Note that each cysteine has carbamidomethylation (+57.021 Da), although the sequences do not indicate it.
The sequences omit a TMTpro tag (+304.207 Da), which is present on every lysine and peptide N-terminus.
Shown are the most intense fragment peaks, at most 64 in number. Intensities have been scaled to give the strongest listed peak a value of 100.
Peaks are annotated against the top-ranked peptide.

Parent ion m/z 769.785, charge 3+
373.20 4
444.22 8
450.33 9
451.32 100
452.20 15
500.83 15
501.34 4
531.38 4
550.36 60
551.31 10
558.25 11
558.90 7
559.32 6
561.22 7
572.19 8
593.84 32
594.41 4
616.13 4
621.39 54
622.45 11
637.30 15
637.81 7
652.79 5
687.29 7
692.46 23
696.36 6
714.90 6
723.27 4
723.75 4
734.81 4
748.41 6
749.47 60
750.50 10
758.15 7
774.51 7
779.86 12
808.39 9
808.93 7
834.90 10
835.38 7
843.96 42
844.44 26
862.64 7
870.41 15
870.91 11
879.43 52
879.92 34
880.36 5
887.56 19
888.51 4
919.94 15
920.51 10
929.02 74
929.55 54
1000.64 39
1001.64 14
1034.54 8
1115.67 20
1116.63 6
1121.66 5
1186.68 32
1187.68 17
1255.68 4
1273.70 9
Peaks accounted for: 451.32 y_1, 452.20 y_1 isotope, 500.83 b_6++, 531.38 b_2, 550.36 y_2, 551.31 y_2 isotope, 593.84 b_8++, 621.39 y_3, 622.45 y_3 isotope, 637.30 b_9++, 692.46 y_4, 749.47 y_5, 750.50 y_5 isotope, 774.51 b_4, 779.86 b_12++, 808.39 b_13++, 834.90 b_14-H2O++, 843.96 b_14++, 862.64 y_6, 870.41 b_15-H2O++ or b_5-NH3, 879.43 b_15++, 887.56 b_5, 888.51 b_5 isotope, 919.94 b_16-H2O++, 929.02 b_16++, 1000.64 b_6, 1001.64 b_6 isotope, 1034.54 y_8, 1115.67 b_7, 1116.63 b_7 isotope, 1121.66 y_9, 1186.68 b_8, 1187.68 b_8 isotope, 1255.68 b_9-H2O, 1273.70 b_9
Potential peptides:
  LLNELLDASN[Deamidated]GLGAAVK [95%]
Molecular formula: C90[13C]14H177N21[15N]4O32 | Theoretical neutral mass: 2306.3343 Da | Intensity explained: 75% | Backbone bonds with an ion: 13 of 16 | Protein: Small ribosomal subunit protein uS7 (rpsG, A0A291QDM7) | Organism: Streptomyces formicae | Measured neutral mass: 2306.333 Da

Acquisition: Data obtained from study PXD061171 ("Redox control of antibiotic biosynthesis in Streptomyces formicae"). Species of origin: Streptomyces formicae. Experimental condition: material: whole-cell biomass; medium: SFM agar; time: 5 days growth. Digestion was done with trypsin. The instrument was Orbitrap Eclipse, and the fragmentation method was CID. Low-resolution MS/MS; allow 0.5 m/z on fragment masses.